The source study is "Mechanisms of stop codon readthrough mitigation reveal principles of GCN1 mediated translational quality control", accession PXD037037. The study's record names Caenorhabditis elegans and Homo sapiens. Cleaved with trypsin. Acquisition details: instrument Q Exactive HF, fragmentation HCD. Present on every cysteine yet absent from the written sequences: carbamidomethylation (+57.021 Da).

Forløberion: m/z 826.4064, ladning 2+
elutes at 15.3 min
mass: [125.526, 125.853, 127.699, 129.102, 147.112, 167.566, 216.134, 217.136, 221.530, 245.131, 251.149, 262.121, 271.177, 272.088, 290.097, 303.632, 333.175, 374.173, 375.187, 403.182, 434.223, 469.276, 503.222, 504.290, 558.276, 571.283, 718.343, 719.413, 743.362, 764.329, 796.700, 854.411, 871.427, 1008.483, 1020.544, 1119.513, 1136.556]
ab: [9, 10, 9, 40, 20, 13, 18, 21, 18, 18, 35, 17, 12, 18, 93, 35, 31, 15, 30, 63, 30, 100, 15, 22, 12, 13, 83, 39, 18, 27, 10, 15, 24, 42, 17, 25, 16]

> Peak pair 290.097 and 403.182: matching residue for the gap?
Taking the difference yields 113.085, in agreement with leucine or isoleucine (L/I), residue mass 113.084.

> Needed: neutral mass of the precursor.
Evaluating 2 × (m/z − 1.00728) gives 1650.798 Da.

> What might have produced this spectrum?
SSDLIQHQATHTGEK
Certainty: 99%

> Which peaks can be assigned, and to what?
  129.102 y_1-18
  147.112 y_1
  272.088 b_3-18
  290.097 b_3
  333.175 y_3
  375.187 a_4
  403.182 b_4
  434.223 y_4
  571.283 y_5
  743.362 y_7
  871.427 y_8
  1008.483 y_9
  1119.513 y_10-17

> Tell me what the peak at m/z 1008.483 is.
The ion y_9 accounts for m/z 1008.483: the last 9 residues (HQATHTGEK), charge 1+.

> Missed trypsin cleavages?
None were missed.